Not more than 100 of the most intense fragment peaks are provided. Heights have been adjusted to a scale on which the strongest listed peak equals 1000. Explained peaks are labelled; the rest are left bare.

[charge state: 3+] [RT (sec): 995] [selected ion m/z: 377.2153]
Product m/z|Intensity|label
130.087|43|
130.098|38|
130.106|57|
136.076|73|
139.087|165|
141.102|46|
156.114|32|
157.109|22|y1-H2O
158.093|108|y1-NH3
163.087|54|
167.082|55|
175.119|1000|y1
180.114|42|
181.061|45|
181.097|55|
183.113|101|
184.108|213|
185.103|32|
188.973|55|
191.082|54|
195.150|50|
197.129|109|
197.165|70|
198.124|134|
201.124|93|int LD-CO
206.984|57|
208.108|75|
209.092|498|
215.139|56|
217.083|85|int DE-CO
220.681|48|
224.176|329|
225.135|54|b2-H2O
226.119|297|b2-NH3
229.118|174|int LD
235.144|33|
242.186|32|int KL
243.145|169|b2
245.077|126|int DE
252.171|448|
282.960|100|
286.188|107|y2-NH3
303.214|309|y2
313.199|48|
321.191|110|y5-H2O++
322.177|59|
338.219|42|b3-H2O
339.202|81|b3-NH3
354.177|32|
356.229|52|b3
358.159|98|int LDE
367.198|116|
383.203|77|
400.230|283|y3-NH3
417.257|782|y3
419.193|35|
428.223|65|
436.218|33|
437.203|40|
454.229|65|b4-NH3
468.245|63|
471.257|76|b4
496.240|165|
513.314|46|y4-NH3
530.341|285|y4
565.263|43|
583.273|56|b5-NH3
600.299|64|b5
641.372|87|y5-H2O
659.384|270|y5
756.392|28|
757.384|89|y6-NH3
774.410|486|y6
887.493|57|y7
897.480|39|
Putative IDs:
- NKLDELNKR [99%]
Elemental formula: C47H84N16O16 | Calculated monoisotopic mass: 1128.6251 Da | Bond coverage: 7 of 8 | Precursor neutral mass: 1128.624 Da

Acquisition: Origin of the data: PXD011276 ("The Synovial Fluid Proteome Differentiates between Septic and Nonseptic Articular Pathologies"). Species sampled: Equus caballus. Sample conditions: material: synovial fluid; health: osteochondrosis; extract: ProteoMiner low-abundance protein enrichment, on-bead tryptic digest. enzyme=trypsin. What were the spectra measured on? Q Exactive.